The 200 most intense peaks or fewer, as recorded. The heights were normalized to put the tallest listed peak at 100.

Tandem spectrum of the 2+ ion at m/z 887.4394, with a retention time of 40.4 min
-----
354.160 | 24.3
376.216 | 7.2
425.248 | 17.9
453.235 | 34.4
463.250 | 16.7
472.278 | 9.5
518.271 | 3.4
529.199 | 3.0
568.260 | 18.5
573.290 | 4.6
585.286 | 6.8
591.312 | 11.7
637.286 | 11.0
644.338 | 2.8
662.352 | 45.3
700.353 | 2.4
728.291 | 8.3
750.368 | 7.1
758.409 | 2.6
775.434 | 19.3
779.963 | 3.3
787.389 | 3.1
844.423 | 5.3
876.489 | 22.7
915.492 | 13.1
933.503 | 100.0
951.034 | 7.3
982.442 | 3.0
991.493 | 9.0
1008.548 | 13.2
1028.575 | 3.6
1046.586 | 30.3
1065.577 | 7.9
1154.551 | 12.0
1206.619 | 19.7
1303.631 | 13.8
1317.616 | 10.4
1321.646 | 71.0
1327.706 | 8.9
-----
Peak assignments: 354.160 is b3, 376.216 is y4, 453.235 is b4, 463.250 is y5, 568.260 is b5, 573.290 is y6-18, 591.312 is y6, 644.338 is y7-18, 662.352 is y7, 728.291 is b6, 758.409 is y8-17, 775.434 is y8, 876.489 is y9, 915.492 is y10-18, 933.503 is y10, 1028.575 is y11-18, 1046.586 is y11, 1206.619 is y12, 1303.631 is y13-18, 1321.646 is y13
Interpretation: [Gln->pyro-Glu]-QELVDC[Carbamidomethyl]LGTIAQSGTAK
Confidence: near certain, 99%
Elemental formula: C74H124N20O28S
Precursor neutral mass: 1772.864 Da
Residues whose order the peaks leave open: Q1-L3, G14-K17

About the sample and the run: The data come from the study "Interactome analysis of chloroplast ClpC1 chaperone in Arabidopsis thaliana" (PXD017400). The biological material was derived from Arabidopsis thaliana. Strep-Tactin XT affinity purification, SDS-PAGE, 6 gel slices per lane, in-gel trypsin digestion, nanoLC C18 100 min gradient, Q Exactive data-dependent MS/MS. Experimental condition: material: rosette leaf, StrepTactin affinity eluate. The peptides result from digestion with trypsin. Spectrometer: Q Exactive.